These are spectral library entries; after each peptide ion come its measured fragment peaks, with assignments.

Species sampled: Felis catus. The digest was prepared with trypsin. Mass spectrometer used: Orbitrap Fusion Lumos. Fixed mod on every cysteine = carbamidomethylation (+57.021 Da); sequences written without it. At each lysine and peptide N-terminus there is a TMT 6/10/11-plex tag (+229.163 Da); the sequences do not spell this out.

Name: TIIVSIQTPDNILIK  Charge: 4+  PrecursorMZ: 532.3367
101.071 : 2 immonium Q
173.129 : 5
178.214 : 2
184.108 : 2
185.092 : 4 internal PD-CO
199.181 : 4
212.103 : 3 internal QT-H2O
213.087 : 13 internal PD
230.114 : 3 internal QT
230.170 : 14 cleaved tag
242.150 : 3 internal IQ
244.129 : 4
272.124 : 4
282.109 : 3
299.135 : 7
327.130 : 29 internal PDN
331.218 : 10 b1
363.242 : 8
372.248 : 3
375.274 : 3
376.276 : 78 y1
395.193 : 3
400.276 : 2
412.220 : 8
416.308 : 5 a2
419.784 : 3
428.178 : 6 internal TPDN
440.215 : 11 internal PDNI
444.303 : 39 b2
488.358 : 4
489.360 : 100 y2
515.341 : 2
521.200 : 5
529.392 : 6 a3
538.226 : 3
541.262 : 4
543.343 : 3
553.299 : 3 internal PDNIL
556.385 : 3
557.387 : 60 b3
602.444 : 55 y3
626.878 : 2 y9-H2O++
634.284 : 2
640.377 : 3
651.310 : 2
652.295 : 4
656.455 : 38 b4
674.888 : 5
683.401 : 5
688.887 : 3
697.399 : 10
715.527 : 3 y4
725.476 : 40 b5-H2O
743.487 : 43 b5
753.941 : 2
762.947 : 2
829.572 : 5 y5
838.560 : 17 b6-H2O
856.571 : 13 b6
944.597 : 3 y6
984.629 : 15 b7
1041.653 : 9 y7
1067.665 : 3 b8-H2O
1085.677 : 11 b8
Reliability: 99%

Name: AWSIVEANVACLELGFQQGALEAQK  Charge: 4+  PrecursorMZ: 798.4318
102.055 : 9 immonium E
120.081 : 33 immonium F
133.043 : 9 immonium C(cam)
178.206 : 18
178.216 : 10
183.076 : 8
186.087 : 10 internal AN
205.097 : 7 internal GF
211.144 : 7
215.139 : 10 internal LE-CO
229.118 : 16 internal VE
230.170 : 34 cleaved tag
232.075 : 15 internal AC
243.134 : 14 internal LE
246.127 : 11 internal CL-CO
254.150 : 6
257.124 : 6 internal QQ
274.122 : 12 internal CL
276.135 : 6 internal FQ
297.119 : 18 internal EAN-H2O
300.156 : 7 internal VEA
301.207 : 10 b1
315.130 : 8 internal EAN
345.159 : 8 internal ACL
368.157 : 7
376.276 : 54 y1
393.740 : 27
403.165 : 14 internal CLE
458.261 : 31
473.330 : 10
487.287 : 9 b2
493.780 : 22
504.335 : 43 y2
530.351 : 23
550.801 : 13
556.308 : 10 b3-H2O
574.318 : 35 b3
575.372 : 76 y3
600.335 : 33
659.408 : 10 a4
669.392 : 12 b4-H2O
686.405 : 12 y4-H2O
687.403 : 100 b4
704.414 : 53 y4
786.472 : 64 b5
812.931 : 15
817.499 : 31 y5
841.447 : 6
869.472 : 28
888.532 : 14 y6
915.514 : 57 b6
926.015 : 19
945.556 : 35 y7
986.551 : 29 b7
1056.588 : 8 y8-NH3
1061.582 : 9
1072.602 : 6 a8
1073.612 : 22 y8
1100.594 : 36 b8
1199.661 : 16 b9
1201.674 : 9 y9
1270.699 : 9 b10
1271.703 : 11 b10 13C
1405.766 : 7 y11
Reliability: 99%